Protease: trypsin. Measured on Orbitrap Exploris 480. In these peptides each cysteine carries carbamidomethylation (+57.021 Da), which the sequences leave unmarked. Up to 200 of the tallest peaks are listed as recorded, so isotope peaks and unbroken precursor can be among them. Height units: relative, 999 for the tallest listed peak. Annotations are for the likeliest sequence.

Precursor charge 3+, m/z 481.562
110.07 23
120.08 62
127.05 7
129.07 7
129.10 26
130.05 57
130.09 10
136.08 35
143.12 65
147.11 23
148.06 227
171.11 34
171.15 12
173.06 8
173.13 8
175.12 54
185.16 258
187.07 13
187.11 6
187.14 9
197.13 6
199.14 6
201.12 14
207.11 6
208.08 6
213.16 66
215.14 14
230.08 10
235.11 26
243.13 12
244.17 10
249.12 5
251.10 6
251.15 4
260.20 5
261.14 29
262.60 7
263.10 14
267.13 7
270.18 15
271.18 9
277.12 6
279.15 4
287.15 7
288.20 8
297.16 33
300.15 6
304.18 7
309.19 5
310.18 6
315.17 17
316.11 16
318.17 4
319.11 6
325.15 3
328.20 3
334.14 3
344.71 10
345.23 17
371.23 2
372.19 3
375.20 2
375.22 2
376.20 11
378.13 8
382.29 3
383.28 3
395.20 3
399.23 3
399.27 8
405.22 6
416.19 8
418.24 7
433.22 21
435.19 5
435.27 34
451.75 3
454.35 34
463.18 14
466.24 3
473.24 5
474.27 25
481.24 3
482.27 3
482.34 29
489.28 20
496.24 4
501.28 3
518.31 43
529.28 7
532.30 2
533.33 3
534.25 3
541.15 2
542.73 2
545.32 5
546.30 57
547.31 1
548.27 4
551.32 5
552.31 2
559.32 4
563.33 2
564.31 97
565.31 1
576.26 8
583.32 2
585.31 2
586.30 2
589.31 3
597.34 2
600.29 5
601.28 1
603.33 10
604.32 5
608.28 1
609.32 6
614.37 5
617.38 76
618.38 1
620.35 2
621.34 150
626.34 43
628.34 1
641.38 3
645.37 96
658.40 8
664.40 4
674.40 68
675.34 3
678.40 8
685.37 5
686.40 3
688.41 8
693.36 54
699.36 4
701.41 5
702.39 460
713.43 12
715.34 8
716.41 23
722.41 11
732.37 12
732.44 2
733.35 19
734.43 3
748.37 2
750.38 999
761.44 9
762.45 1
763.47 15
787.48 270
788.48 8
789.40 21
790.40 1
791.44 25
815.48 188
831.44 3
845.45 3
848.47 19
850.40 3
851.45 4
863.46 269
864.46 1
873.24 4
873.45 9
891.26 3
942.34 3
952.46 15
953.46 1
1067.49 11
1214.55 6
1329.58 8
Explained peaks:
120.08 → imm(F)
175.12 → y1
626.34 → y5
136.08 → imm(Y)
110.07 → imm(H)
789.40 → y6
489.28 → y4
952.46 → y7
201.12 → a2
376.20 → y3
1067.49 → b8
1329.58 → y10
1214.55 → y9
395.20 → y6^2
534.25 → b8^2
790.40 → y6 13C
953.46 → y7 13C
Peptide call: IDFDYYHISNR
How sure: 0.90
Next best: none
Calculated mass: 1441.6626 Da
Intensity explained: 7%
Cleavages seen: 8 of 10
Neutral mass: 1441.664 Da
Order not fixed by the main ion series: F3-D4, S9-N10
Likely co-fragmented peptide: VLGEEFIR (2+), giving b2 213.16, b3 270.18, y2 288.20, y3 435.27, y4 564.31, y5 693.36, y6 750.38, y7 863.46